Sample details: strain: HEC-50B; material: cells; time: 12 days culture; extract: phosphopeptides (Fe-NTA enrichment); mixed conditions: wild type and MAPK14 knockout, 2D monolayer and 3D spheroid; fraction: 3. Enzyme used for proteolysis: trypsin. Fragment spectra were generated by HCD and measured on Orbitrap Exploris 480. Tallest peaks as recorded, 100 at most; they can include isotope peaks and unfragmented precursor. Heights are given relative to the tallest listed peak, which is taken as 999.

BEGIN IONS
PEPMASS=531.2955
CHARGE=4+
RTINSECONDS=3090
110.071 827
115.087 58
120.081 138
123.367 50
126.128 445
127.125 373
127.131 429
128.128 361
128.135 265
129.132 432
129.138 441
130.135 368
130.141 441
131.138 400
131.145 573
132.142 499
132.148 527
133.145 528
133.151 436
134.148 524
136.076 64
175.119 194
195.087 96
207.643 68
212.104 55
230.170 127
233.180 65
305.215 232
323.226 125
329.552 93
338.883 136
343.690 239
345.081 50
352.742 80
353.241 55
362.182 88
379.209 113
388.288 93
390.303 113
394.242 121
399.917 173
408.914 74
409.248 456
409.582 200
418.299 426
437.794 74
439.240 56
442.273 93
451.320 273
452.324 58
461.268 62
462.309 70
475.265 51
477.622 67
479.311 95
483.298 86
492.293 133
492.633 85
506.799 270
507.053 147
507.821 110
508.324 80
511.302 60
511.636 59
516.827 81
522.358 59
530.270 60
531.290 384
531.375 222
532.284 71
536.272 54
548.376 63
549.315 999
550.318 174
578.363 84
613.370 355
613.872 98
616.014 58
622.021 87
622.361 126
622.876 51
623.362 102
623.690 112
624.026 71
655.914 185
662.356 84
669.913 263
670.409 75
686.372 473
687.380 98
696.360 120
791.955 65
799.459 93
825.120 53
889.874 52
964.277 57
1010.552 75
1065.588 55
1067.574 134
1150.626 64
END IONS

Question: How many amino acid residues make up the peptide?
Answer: 13 residues long.

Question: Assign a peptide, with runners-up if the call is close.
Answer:
1. [TMTpro]-HK[TMTpro]T[Phospho]GPNLHGLFGR | 0.99

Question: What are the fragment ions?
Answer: H immonium (110.071), F immonium (120.081), reporter ion (126.128), reporter ion (127.125), reporter ion (127.131), reporter ion (128.128), reporter ion (128.135), reporter ion (129.132), reporter ion (129.138), reporter ion (130.135), reporter ion (130.141), reporter ion (131.138), reporter ion (131.145), reporter ion (132.142), reporter ion (132.148), reporter ion (133.145), reporter ion (133.151), reporter ion (134.148), y1+ (175.119), int(HG) (195.087), int(PN) (212.104), intact tag (305.215), y6++ (343.690), y3-NH3+ (362.182), y3+ (379.209), b2++ (437.794), b1+ (442.273), y4-NH3+ (475.265), b3-H3PO4++ (479.311), y4+ (492.293), parent-H3PO4++++ (506.799), parent-H3PO4++++ isotope (507.053), b4-H3PO4++ (507.821), b4-H3PO4++ isotope (508.324), y5+ (549.315), y5+ isotope (550.318), b6-H3PO4++ (613.370), b6-H3PO4++ isotope (613.872), b6++ (662.356), b7-H3PO4++ (669.913), b7-H3PO4++ isotope (670.409), y6+ (686.372), y6+ isotope (687.380), y12-H3PO4++ (791.955), y7+ (799.459), y9+ (1010.552), y10+ (1067.574)

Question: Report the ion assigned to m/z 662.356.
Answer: That peak, m/z 662.356, is b6++: the first 6 residues (HKTGPN), charge 2+.

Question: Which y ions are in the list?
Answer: y1, y3, y4, y5, y6, y7, y9 and y10.

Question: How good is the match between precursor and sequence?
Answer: The error is +1.6 ppm, given a calculated m/z of 531.2946.